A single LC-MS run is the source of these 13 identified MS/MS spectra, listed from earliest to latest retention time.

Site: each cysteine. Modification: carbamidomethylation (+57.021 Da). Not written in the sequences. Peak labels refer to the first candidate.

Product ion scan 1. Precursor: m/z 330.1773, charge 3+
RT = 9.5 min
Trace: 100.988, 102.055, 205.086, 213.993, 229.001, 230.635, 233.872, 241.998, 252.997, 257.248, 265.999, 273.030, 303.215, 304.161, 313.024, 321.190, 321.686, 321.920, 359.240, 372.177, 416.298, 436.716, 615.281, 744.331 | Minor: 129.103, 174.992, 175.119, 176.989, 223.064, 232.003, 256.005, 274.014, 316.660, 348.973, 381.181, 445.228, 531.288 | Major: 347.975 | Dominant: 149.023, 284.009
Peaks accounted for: 175.12: y1 +R, 304.16: y2 +E, 230.64: y3^2 +R, 316.66: y5^2 +GD, 381.18: y6^2 +E, 445.23: y7^2 +K, 615.28: y5-NH3, 744.33: y6-NH3, 372.18: y6-H2O^2, 436.72: y7-NH3^2, 102.06: imm. E
Sequence: VKEGDRER (confidence 90%)
Mass error: +0.3 ppm
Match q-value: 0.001
Species: Vibrio cholerae

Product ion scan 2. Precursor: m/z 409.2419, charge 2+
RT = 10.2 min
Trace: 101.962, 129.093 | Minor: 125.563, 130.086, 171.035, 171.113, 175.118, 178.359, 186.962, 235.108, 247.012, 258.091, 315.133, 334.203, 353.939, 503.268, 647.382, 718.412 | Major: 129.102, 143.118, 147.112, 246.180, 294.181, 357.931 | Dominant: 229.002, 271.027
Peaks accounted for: 147.11: y1 +K, 246.18: y2 +V, 647.38: y6, 718.41: y7 +A, 171.11: b2 +VA, 129.10: y1-H2O, 130.09: y1-NH3, 143.12: a2
Sequence: VATGDKVK (confidence 98%)
Mass error: -1.6 ppm
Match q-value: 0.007
Species: Vibrio cholerae

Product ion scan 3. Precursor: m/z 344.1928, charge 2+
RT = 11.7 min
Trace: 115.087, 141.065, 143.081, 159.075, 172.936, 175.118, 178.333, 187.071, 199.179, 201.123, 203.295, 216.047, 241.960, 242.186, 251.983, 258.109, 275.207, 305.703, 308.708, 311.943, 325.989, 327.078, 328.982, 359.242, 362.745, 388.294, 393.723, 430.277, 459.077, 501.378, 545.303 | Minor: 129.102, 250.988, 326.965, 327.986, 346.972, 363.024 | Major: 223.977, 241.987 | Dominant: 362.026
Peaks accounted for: 175.12: y1 +R, 359.24: y3 +LA, 430.28: y4 +A, 545.30: y5 +D, 143.08: b2 +AA, 258.11: b3 +D, 115.09: a2
Sequence: AADALAR (confidence 90%)
Mass error: -0.1 ppm
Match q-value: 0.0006
Species: Vibrio cholerae

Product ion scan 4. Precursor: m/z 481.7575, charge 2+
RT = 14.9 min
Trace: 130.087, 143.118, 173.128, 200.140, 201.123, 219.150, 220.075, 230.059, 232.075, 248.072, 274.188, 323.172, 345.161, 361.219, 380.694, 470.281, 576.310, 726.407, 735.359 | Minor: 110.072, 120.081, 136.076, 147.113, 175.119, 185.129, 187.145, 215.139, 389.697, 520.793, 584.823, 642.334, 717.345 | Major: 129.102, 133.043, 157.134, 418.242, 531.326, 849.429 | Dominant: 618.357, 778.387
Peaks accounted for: 175.12: y1 +R, 274.19: y2 +V, 361.22: y3 +S, 418.24: y4 +G, 531.33: y5 +I, 618.36: y6 +S, 778.39: y7 +C, 389.70: y7^2, 849.43: y8 +A, 185.13: b2 +LA, 345.16: b3 +C, 380.69: y7-H2O^2, 157.13: a2, 173.13: int. SI-CO, 201.12: int. SI, 220.08: int. CS-CO, 230.06: int. CS-H2O, 232.08: int. AC, 248.07: int. CS, 133.04: imm. C(cam)
Sequence: LACSIGSVR (confidence 99%)
Mass error: -1.1 ppm
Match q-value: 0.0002
Species: Vibrio cholerae

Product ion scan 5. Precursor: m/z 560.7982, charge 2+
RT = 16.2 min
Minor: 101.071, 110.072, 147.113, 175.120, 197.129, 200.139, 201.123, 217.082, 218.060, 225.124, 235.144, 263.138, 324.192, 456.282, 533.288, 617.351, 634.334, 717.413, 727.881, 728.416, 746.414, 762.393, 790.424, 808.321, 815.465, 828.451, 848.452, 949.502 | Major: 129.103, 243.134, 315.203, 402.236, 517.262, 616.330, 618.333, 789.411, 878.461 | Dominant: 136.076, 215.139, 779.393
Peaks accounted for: 147.11: y1 +K, 315.20: y3 +PA, 402.24: y4 +S, 517.26: y5 +D, 616.33: y6 +V, 779.39: y7 +Y, 878.46: y8 +V, 243.13: b2 +EI, 129.10: y1-H2O, 200.14: y2-H2O, 201.12: y2-NH3, 225.12: b2-H2O, 324.19: b3-H2O, 215.14: a2, 235.14: int. VY-CO, 263.14: int. VY, 136.08: imm. Y
Sequence: EIVYVDSPAK (confidence 99%)
Mass error: +0.6 ppm
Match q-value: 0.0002
Species: Vibrio cholerae
Likely co-fragmented peptide: THHSTDEIQTMINR/3 at m/z 561.60, with 175.12: y1, 533.29: y4, 634.33: y5, 762.39: y6, 808.32: b7

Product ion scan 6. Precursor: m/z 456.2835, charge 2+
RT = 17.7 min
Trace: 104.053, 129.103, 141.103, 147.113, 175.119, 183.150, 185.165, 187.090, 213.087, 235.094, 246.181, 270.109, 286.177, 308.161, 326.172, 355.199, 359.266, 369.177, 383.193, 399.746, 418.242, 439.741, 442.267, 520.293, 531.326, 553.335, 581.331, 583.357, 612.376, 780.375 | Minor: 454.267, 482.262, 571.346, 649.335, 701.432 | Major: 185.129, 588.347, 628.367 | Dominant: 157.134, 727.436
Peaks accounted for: 147.11: y1 +K, 246.18: y2 +V, 359.27: y3 +I, 571.35: y5 +PD, 286.18: y5^2, 628.37: y6 +G, 727.44: y7 +V, 185.13: b2 +AI, 129.10: y1-H2O, 553.34: y5-H2O, 157.13: a2, 213.09: int. PD, 270.11: int. GPD, 326.17: int. PDI, 369.18: int. VGPD, 383.19: int. GPDI
Sequence: AIVGPDIVK (confidence 99%)
Mass error: +4.0 ppm
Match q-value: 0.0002
Species: Vibrio cholerae
Likely co-fragmented peptide: NPLGLSGVR/2 at m/z 456.77, with 175.12: y1, 418.24: y4, 531.33: y5, 588.35: y6, 701.43: y7

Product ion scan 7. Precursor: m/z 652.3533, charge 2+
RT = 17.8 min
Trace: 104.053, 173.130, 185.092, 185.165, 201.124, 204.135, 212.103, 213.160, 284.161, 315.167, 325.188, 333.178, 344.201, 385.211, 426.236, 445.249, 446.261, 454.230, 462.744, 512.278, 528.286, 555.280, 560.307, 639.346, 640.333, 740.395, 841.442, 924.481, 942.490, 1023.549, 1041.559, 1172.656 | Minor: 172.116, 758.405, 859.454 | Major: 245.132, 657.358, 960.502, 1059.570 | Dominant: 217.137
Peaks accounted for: 204.14: y2 +GK, 333.18: y3 +E, 446.26: y4 +I, 560.31: y5 +N, 657.36: y6 +P, 758.41: y7 +T, 859.45: y8 +T, 960.50: y9 +T, 1059.57: y10 +V, 1172.66: y11 +I, 245.13: b2 +MI, 344.20: b3 +V, 445.25: b4 +T, 315.17: y3-H2O, 639.35: y6-H2O, 640.33: y6-NH3, 740.40: y7-H2O, 841.44: y8-H2O, 942.49: y9-H2O, 1041.56: y10-H2O, 528.29: b5-H2O, 217.14: a2, 173.13: int. VT-CO, 185.17: int. IV-CO, 201.12: int. VT, 212.10: int. PN, 213.16: int. IV, 325.19: int. PNI, 426.24: int. TPNI, 454.23: int. PNIE, 104.05: imm. M
Sequence: MIVTTTPNIEGK (confidence 90%)
Mass error: +5.1 ppm
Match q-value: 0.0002
Species: Vibrio cholerae

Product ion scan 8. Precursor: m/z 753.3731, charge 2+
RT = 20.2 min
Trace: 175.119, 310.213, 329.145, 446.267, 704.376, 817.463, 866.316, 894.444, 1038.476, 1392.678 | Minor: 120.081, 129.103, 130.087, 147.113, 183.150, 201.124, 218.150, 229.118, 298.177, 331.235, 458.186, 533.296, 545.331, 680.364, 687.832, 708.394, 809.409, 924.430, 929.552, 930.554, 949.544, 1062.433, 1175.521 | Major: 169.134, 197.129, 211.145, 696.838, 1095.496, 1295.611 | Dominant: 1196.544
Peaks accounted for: 147.11: y1 +K, 218.15: y2 +A, 331.24: y3 +I, 446.27: y4 +D, 533.30: y5 +S, 680.36: y6 +F, 809.41: y7 +E, 924.43: y8 +D, 1038.48: y9 +N, 1095.50: y10 +G, 1196.54: y11 +T, 1295.61: y12 +V, 1392.68: y13 +P, 696.84: y13^2, 211.15: b2 +IP, 310.21: b3 +V, 1175.52: b11, 129.10: y1-H2O, 130.09: y1-NH3, 201.12: y2-NH3, 687.83: y13-H2O^2, 183.15: a2, 169.13: int. PV-CO, 197.13: int. PV, 229.12: int. DI, 298.18: int. PVT, 120.08: imm. F
Sequence: IPVTGNDEFSDIAK (confidence 90%)
Mass error: -6.2 ppm
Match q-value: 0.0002
Species: Vibrio cholerae

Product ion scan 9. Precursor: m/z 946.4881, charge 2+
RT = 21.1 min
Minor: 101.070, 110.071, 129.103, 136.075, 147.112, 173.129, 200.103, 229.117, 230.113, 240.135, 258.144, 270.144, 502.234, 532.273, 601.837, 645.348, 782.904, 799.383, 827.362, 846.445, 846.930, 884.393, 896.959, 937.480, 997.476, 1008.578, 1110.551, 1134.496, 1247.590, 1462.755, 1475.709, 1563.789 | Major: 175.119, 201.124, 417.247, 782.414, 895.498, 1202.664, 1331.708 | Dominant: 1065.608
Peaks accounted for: 175.12: y1 +R, 417.25: y3 +LE, 532.27: y4 +D, 645.35: y5 +I, 782.41: y6 +H, 895.50: y7 +L, 1008.58: y8 +L, 1065.61: y9 +G, 1202.66: y10 +H, 601.84: y10^2, 1331.71: y11 +E, 1462.76: y12 +M, 1563.79: y13 +T, 846.45: y15^2 +GA, 896.96: y16^2 +T, 201.12: b2 +VT, 258.14: b3 +G, 827.36: b8, 884.39: b9 +G, 997.48: b10 +L, 1110.55: b11 +L, 1475.71: b14 +HID, 240.14: b3-H2O, 173.13: a2, 799.38: a8, 937.48: parent-H2O^2, 229.12: int. ID, 230.11: int. TGA, 110.07: imm. H
Sequence: VTGATMEHGLLHIDLER (confidence 99%)
Mass error: -0.3 ppm
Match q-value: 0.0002
Species: Vibrio cholerae

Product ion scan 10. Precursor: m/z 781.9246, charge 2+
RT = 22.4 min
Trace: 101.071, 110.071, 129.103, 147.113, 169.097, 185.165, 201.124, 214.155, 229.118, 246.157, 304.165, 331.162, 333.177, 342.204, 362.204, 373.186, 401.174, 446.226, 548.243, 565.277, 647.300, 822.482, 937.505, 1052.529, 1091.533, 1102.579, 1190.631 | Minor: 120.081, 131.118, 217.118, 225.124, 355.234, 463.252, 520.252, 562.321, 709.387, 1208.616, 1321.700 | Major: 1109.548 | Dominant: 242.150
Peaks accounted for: 147.11: y1 +K, 362.20: y3 +NT, 463.25: y4 +T, 562.32: y5 +V, 709.39: y6 +F, 937.51: y8 +DL, 1052.53: y9 +D, 1109.55: y10 +G, 1208.62: y11 +V, 1321.70: y12 +I, 242.15: b2 +IQ, 355.23: b3 +I, 129.10: y1-H2O, 446.23: y4-NH3, 1091.53: y10-H2O, 225.12: b2-NH3, 214.16: a2, 201.12: int. VT, 229.12: int. DL, 101.07: imm. Q, 120.08: imm. F
Sequence: IQIVGDDLFVTNTK (confidence 99%)
Mass error: -0.3 ppm
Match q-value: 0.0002
Species: Vibrio cholerae

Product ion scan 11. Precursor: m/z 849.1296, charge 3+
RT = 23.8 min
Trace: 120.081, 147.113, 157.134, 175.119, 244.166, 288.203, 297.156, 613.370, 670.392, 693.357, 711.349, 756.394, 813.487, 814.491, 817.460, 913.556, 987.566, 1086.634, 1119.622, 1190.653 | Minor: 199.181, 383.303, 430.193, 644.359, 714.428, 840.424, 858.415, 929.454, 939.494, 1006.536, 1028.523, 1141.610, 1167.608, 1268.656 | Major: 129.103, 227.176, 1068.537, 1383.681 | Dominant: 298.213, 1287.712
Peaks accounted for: 147.11: y1 +K, 244.17: y2 +P, 613.37: y6, 670.39: y7 +G, 817.46: y8 +F, 987.57: y10 +GI, 1086.63: y11 +V, 297.16: b4-H2O, 129.10: a2, 120.08: imm. F
Sequence: GVSAAVAM[Oxidation]ADKLDTIVGIFGIGQAPK (confidence 90%)
Mass error: +1.9 ppm
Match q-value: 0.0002
Species: Vibrio cholerae

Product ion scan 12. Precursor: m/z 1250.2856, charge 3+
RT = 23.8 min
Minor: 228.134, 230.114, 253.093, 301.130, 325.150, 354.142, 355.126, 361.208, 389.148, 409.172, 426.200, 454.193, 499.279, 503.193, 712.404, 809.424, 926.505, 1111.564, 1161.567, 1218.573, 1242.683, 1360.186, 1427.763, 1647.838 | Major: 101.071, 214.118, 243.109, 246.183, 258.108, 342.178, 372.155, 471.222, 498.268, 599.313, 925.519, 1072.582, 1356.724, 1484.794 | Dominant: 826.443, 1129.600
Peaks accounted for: 246.18: y2 +VK, 361.21: y3 +D, 498.27: y4 +H, 599.31: y5 +T, 712.40: y6 +L, 826.44: y7 +N, 925.52: y8 +V, 1072.58: y9 +F, 1129.60: y10 +G, 1242.68: y11 +L, 1356.72: y12 +N, 1427.76: y13 +A, 1484.79: y14 +G, 1647.84: y15 +Y, 214.12: b2 +VN, 342.18: b3 +Q, 471.22: b4 +E, 809.42: y7-NH3, 325.15: b3-NH3, 454.19: b4-NH3, 228.13: int. LN, 230.11: int. TGA, 243.11: int. NQ, 253.09: int. HD, 258.11: int. QE, 301.13: int. NW, 354.14: int. THD, 372.16: int. NQE, 389.15: int. QEM, 503.19: int. NQEM, 101.07: imm. Q
Sequence: VNQEMTGASLGLLNWNTGNTYGANLGFVNLTHDVK (confidence 99%)
Mass error: +0.9 ppm
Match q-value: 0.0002
Species: Vibrio cholerae

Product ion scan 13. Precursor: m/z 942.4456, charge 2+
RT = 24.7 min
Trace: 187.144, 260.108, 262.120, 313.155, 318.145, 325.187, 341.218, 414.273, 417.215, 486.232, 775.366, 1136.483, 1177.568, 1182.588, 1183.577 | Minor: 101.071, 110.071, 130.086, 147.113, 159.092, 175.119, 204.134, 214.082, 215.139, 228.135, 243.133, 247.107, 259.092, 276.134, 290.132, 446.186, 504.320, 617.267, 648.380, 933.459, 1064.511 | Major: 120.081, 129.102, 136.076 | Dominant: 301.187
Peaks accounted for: 147.11: y1 +K, 204.13: y2 +G, 301.19: y3 +P, 414.27: y4 +L, 933.46: y9, 1064.51: y10 +M, 446.19: b3 +WMQ, 129.10: y1-H2O, 130.09: y1-NH3, 775.37: y14-NH3^2, 290.13: a2, 215.14: int. EL-CO, 228.14: int. NL, 243.13: int. EL, 260.11: int. MQ, 262.12: int. FN, 276.13: int. QF, 101.07: imm. Q, 120.08: imm. F, 159.09: imm. W
Sequence: WMQFNLMGAFDELPGK (confidence 90%)
Mass error: +1.1 ppm
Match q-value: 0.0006
Species: Vibrio cholerae

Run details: The specimen is from Vibrio cholerae O1 biovar El Tor str. N16961. Conditions of this sample: strain: N16961; material: membrane fraction; fraction: gel band 10. Enzyme: trypsin. For these measurements the instrument was Orbitrap Fusion Lumos.